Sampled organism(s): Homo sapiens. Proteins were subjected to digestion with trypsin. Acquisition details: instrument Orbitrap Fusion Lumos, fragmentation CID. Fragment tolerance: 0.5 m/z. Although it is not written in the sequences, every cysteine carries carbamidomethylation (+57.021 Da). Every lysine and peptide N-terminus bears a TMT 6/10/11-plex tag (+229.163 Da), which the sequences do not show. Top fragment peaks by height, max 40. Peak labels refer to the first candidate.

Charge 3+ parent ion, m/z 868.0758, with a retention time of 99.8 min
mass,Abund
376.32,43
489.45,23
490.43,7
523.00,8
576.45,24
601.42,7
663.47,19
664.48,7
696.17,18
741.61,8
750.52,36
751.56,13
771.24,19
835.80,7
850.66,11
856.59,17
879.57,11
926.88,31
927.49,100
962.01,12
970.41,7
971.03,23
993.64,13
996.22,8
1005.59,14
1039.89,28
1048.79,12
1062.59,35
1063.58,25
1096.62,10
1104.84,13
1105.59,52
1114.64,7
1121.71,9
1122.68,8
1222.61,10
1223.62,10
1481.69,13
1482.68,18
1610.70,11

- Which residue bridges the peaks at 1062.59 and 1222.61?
  The distance between the peaks is 160.02, which fits the residue mass of cysteine (C) with carbamidomethylation, 160.03.

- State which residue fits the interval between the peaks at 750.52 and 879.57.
  The residue matching the gap of 129.05 is glutamate (E), residue mass 129.04.

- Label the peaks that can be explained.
  376.32: y(1); 489.45: y(2); 576.45: y(3); 663.47: y(4); 750.52: y(5); 879.57: y(6); 993.64: y(7); 1121.71: y(8); 771.24: y(11)^2; 601.42: b(3); 1062.59: b(7); 1222.61: b(8); 1481.69: b(10); 741.61: b(10)^2; 926.88: b(13)^2; 970.41: b(14)^2; 490.43: y(2) iso1; 664.48: y(4) iso1; 751.56: y(5) iso1; 1063.58: b(7) iso1; 1122.68: y(8) iso1; 1223.62: b(8) iso1

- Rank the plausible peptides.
  GQWDCSVCCVQNESSSLK - 99%

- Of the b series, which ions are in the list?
  b3, b7, b8, b10, b13 and b14.